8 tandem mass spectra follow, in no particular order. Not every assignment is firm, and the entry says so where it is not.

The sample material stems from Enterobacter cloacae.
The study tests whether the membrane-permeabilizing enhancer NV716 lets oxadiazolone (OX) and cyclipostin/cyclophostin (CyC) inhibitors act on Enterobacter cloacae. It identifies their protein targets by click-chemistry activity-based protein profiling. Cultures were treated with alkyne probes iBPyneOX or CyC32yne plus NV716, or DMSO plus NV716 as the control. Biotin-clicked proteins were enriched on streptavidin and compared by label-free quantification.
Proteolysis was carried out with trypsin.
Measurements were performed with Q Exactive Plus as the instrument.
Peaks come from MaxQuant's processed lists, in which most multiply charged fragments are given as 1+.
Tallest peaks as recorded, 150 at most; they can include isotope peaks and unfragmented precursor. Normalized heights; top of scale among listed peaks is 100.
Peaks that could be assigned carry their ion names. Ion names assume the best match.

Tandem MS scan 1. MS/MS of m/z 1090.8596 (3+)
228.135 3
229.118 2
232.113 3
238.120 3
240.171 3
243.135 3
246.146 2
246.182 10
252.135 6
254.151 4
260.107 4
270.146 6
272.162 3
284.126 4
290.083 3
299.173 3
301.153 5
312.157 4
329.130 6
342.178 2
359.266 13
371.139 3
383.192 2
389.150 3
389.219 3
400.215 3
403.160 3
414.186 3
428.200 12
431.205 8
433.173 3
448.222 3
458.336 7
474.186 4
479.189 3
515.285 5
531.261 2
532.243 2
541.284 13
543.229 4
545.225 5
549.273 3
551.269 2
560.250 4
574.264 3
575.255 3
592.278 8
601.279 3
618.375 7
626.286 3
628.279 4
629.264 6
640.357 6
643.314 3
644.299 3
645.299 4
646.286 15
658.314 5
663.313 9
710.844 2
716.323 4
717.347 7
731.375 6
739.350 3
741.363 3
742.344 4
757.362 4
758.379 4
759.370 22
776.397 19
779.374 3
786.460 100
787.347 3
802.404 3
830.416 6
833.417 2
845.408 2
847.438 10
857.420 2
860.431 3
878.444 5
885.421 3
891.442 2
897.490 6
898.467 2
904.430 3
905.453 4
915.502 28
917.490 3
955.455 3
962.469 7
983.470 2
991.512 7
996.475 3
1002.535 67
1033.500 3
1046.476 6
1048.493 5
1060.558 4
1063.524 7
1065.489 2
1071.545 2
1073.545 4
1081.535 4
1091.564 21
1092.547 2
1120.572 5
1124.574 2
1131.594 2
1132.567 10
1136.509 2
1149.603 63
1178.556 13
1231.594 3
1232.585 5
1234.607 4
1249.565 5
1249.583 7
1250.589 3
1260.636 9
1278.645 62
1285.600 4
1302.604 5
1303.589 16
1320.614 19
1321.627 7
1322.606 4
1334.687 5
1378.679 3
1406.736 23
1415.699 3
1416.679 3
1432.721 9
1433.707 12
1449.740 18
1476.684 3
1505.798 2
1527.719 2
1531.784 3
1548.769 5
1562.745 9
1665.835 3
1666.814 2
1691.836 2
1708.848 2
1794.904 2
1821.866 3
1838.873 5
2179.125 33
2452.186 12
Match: none found

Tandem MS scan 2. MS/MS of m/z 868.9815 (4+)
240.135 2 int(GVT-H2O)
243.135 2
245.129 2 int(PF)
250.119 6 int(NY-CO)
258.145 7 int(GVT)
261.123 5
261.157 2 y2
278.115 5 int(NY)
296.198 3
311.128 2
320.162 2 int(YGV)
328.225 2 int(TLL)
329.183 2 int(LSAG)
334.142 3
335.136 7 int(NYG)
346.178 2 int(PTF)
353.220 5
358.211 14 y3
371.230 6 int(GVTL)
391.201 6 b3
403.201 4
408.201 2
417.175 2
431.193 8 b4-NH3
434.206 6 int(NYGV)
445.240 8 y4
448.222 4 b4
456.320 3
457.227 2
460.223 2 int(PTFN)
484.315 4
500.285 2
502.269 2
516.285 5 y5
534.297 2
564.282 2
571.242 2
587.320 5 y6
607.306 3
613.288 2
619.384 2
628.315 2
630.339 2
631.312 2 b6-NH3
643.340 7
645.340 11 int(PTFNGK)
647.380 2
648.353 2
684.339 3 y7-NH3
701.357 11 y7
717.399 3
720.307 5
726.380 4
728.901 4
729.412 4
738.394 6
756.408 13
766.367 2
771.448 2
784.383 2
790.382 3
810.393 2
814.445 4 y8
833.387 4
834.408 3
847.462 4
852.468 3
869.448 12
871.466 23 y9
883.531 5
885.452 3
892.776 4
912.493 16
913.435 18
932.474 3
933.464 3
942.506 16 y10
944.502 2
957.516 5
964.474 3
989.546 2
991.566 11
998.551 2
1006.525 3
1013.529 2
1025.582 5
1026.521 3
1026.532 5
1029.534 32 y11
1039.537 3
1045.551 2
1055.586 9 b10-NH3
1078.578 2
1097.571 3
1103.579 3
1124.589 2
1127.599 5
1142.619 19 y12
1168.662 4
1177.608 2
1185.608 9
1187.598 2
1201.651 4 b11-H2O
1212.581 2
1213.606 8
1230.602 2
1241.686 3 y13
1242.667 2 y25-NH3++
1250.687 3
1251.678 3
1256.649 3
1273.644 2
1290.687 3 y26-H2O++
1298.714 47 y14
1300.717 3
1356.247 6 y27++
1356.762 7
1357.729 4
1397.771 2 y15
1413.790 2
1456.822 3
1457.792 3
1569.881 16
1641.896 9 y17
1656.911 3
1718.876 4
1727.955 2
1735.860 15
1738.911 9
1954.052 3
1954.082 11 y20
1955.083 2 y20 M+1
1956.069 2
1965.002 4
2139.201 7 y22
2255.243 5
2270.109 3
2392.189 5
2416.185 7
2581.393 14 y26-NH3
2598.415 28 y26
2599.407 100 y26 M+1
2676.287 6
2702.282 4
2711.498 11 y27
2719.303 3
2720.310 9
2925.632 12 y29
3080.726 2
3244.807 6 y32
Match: INYGVTLLPTFNGKPSKPFVGVLSAGINAASPNK via the M+1 peak, fairly confident, 95%

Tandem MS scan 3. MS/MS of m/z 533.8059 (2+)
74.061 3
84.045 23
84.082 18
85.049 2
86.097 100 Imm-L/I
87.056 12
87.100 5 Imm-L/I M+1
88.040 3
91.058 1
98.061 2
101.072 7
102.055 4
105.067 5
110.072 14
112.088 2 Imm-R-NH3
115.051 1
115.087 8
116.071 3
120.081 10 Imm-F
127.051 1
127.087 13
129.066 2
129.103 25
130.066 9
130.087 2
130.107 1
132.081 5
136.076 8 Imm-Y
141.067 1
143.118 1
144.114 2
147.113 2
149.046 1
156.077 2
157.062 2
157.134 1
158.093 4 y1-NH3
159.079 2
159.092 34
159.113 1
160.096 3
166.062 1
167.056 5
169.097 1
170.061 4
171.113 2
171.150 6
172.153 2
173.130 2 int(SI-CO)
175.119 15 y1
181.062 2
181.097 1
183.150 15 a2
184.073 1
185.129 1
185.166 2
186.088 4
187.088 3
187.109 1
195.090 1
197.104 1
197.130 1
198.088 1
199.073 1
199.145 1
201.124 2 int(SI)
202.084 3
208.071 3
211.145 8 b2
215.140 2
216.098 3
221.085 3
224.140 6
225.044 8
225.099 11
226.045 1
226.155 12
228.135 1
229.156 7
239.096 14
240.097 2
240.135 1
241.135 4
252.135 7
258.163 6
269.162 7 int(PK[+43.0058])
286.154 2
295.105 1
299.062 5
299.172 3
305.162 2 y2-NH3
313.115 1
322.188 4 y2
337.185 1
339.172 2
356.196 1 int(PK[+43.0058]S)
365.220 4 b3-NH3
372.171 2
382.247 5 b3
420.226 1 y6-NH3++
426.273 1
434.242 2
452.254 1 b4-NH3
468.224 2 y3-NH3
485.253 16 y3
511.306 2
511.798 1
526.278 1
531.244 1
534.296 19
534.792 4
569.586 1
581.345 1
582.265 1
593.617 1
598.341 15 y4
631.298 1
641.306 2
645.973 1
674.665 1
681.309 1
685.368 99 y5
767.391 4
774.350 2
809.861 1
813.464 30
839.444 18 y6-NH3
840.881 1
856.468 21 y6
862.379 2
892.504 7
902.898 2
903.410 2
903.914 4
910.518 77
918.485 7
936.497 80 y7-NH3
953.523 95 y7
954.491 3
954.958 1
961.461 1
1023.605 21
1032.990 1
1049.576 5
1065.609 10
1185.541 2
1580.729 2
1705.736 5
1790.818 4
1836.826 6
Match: LPK[+43.0058]SIYFR, fairly confident, 90%

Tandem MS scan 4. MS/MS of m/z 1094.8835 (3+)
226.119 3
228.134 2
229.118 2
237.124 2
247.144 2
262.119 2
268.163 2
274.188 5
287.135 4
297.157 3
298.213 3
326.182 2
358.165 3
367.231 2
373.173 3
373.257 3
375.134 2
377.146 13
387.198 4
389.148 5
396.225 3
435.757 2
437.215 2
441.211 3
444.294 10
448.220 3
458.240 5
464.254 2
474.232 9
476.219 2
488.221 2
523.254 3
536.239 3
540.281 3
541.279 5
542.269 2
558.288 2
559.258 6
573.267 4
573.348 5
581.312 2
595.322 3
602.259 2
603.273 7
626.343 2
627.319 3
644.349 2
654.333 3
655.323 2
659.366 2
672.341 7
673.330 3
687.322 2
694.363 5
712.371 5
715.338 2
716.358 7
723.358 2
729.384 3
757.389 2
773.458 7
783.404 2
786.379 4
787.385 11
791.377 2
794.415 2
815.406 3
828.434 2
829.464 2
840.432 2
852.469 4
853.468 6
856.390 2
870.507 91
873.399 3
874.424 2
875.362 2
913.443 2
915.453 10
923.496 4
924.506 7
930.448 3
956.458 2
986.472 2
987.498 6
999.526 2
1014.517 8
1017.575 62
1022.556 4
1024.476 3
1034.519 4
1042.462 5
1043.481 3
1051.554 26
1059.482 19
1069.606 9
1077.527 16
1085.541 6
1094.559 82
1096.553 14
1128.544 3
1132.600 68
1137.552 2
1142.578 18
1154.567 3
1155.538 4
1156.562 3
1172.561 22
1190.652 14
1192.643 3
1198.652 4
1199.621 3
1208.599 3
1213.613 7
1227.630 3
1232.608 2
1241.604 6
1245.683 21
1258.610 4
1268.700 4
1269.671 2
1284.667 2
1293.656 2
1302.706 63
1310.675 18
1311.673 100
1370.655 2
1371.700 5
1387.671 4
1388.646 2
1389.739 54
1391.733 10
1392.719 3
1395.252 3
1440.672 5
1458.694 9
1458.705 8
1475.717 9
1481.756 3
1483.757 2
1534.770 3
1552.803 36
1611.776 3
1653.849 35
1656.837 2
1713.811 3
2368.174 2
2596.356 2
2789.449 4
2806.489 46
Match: no peptide assigned

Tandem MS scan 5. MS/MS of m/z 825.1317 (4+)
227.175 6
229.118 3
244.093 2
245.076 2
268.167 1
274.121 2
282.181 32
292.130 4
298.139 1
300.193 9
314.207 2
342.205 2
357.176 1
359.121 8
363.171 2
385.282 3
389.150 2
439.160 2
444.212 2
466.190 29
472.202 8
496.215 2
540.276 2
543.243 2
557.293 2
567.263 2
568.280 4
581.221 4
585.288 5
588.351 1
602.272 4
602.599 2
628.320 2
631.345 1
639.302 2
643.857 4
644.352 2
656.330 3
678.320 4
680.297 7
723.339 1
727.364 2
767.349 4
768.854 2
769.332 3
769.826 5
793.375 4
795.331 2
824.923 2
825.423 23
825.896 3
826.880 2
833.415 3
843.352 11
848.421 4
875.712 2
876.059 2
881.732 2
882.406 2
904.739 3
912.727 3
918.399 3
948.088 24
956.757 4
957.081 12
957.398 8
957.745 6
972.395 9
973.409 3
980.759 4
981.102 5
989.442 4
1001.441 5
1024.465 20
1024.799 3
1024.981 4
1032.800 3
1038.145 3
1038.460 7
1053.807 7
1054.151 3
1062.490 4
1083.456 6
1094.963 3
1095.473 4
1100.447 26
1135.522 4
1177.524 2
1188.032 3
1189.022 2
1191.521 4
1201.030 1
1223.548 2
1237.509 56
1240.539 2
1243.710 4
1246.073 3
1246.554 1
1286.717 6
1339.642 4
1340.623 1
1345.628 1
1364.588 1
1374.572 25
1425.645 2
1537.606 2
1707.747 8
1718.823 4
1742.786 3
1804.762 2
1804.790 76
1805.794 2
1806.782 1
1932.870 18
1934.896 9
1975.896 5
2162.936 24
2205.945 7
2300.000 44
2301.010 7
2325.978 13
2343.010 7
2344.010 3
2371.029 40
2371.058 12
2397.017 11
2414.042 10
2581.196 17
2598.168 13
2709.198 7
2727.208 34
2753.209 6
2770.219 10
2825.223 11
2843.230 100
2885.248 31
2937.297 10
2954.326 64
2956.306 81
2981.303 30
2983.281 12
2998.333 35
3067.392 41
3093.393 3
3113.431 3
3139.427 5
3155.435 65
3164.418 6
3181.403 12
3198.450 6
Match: unassigned

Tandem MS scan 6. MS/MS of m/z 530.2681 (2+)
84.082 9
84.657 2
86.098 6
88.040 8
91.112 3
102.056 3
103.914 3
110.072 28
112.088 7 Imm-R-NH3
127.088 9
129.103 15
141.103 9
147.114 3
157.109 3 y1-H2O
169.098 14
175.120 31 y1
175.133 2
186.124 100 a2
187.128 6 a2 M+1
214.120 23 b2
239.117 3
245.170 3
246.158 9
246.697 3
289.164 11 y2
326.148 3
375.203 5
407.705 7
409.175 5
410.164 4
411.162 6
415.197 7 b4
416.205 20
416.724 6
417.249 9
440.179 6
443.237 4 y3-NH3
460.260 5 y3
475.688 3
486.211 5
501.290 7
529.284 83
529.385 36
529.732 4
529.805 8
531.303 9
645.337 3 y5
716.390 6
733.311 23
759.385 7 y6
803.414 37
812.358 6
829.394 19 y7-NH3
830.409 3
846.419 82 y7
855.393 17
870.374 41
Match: NVSNNAK[+43.0058]NR, fairly confident, 90%

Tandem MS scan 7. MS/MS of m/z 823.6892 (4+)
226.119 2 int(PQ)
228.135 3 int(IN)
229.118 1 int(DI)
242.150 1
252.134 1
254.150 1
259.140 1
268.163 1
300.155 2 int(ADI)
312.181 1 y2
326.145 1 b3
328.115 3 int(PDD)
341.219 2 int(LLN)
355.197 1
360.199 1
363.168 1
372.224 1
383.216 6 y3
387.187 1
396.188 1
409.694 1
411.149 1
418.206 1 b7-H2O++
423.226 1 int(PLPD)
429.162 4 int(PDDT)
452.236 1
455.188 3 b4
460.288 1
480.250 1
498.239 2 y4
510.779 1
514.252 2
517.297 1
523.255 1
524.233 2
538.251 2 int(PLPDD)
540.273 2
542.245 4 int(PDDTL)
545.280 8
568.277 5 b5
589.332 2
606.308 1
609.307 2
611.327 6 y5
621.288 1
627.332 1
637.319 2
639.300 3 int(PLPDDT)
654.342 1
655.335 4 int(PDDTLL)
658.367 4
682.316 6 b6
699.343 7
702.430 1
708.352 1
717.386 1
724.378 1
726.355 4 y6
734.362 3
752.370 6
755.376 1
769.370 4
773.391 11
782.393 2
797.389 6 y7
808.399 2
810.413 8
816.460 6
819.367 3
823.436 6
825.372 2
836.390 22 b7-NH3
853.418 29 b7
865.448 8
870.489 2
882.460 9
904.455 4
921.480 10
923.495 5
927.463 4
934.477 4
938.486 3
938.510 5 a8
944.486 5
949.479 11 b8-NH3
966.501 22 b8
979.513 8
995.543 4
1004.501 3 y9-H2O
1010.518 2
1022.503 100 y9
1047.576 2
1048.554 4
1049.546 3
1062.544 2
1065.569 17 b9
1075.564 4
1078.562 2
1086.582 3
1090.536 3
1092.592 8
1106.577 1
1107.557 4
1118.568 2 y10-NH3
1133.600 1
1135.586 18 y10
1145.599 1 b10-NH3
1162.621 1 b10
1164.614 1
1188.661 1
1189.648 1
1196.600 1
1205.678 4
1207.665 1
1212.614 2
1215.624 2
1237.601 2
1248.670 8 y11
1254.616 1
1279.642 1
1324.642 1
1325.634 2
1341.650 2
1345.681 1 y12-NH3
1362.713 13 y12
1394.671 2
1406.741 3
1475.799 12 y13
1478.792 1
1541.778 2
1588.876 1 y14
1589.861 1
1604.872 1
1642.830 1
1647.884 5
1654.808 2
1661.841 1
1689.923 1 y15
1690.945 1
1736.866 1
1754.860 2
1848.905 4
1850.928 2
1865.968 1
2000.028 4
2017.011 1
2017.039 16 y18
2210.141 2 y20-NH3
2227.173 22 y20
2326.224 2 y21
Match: TSHEINK[+43.0058]IVPLPDDTLLNLLPQADIDAHR, tentative, 45% / TSHEINK[+43.0058]IVPLPDDTILNLLPQADIDAHR, tentative, 45%

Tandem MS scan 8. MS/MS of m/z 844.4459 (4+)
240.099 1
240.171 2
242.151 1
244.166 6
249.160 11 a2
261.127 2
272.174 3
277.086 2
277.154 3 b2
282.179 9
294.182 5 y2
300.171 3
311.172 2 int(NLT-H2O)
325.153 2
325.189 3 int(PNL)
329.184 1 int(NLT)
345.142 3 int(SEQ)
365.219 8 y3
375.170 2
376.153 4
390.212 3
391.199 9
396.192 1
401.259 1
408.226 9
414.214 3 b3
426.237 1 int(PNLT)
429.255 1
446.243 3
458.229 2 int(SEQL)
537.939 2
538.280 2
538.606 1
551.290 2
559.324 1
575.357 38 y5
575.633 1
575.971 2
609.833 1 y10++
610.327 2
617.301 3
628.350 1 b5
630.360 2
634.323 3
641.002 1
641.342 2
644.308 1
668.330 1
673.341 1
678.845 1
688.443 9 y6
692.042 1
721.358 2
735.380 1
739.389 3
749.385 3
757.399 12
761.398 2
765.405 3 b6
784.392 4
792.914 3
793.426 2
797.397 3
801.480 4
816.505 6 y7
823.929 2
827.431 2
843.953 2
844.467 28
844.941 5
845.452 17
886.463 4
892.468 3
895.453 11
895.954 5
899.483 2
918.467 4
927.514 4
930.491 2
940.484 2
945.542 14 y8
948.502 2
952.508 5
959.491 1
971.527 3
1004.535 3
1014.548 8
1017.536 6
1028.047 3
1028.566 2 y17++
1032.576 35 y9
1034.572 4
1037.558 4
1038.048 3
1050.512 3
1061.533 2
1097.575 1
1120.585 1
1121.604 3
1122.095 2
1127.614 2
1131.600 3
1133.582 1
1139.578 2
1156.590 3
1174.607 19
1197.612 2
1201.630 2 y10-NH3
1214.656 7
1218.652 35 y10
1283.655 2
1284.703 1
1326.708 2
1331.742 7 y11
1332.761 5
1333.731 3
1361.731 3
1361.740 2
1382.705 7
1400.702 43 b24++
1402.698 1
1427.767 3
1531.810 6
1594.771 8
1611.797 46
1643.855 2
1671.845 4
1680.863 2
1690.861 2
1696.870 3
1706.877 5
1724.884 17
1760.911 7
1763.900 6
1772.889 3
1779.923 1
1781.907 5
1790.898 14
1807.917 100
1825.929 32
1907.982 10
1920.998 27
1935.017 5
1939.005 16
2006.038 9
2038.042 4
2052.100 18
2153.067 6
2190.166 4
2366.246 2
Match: YLHTLHTMGPAPE[+57.0215]PNLTILWSEQLPIAFK, doubtful, 20% / YLHTLHTM[+57.0215]GPAPEPNLTILWSEQLPIAFK, doubtful, 15%